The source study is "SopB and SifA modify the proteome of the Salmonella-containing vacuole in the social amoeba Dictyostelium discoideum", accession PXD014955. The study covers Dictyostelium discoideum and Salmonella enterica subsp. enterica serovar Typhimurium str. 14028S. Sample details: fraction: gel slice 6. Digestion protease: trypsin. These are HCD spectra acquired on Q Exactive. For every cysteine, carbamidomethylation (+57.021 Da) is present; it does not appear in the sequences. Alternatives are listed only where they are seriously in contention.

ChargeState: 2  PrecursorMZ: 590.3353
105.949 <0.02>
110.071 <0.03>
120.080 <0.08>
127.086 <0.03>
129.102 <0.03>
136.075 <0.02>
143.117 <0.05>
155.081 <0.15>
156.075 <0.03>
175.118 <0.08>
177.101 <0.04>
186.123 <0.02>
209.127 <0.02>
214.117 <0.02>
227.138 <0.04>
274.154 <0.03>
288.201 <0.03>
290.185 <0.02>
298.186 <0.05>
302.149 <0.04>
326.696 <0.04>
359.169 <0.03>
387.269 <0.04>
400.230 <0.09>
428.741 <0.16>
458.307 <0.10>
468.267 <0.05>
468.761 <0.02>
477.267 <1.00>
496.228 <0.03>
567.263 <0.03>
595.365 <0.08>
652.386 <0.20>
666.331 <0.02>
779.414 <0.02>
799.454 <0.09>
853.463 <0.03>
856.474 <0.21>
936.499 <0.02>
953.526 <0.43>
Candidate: (fo)-VVPGFGHAVLR (strong, 85%)
Modified residues: formylation on the N-terminus | Monoisotopic mass: 1178.6560 Da | Share of listed intensity explained: 88% | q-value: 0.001 | Protein: Citrate synthase, mitochondrial (cs, Q553V1) | Residues: 333-343 | Measured neutral mass: 1178.656 Da | Residues the ladder does not order: V1-V2
Peaks accounted for:
110.07  imm H
120.08  imm F
127.09  internal-PG-CO
155.08  internal-PG
175.12  y1
209.13  b2-H2O
227.14  b2
288.20  y2
298.19  y5 2+
302.15  internal-PGF
326.70  y6 2+
359.17  internal-PGFG
387.27  y3
400.23  y7 2+
428.74  y8 2+
458.31  y4
477.27  y9 2+
496.23  internal-PGFGH
567.26  internal-PGFGHA
595.37  y5
652.39  y6
799.45  y7
856.47  y8
936.50  y9-NH3
953.53  y9